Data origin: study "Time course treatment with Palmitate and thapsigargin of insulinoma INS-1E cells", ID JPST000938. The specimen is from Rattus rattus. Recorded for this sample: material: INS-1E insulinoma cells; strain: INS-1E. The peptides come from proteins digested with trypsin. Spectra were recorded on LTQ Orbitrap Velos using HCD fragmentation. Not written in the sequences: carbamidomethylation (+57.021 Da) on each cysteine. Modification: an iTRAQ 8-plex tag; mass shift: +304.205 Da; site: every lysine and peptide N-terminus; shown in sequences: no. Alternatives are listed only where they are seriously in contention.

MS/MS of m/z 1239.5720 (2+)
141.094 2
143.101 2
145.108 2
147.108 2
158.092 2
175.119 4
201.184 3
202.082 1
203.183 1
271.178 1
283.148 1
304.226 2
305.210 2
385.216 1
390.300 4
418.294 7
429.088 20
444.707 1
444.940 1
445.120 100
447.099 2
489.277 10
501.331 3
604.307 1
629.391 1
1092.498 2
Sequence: IM(ox)QSQDFTDGSNTEDSNLR
How sure: 90%
Modifications: oxidation on M2
Calculated mass: 2477.1283 Da
Intensity explained: 21%
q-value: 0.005
Observed mass: 2477.129 Da
Stretches of unproven order: M2-D9, G10-E14, S16-L18
Ions assigned:
ion	m/z
y(1) +R	175.119
y(4) +SNL	489.277
y(5) +D	604.307
y(10)	1092.498
b(1) +I	418.294
y(1)-17	158.092
y(2)-17	271.178
y(3)-17	385.216
b(2)-64	501.331
b(3)-64	629.391
a(1)	390.300
whole tag	305.210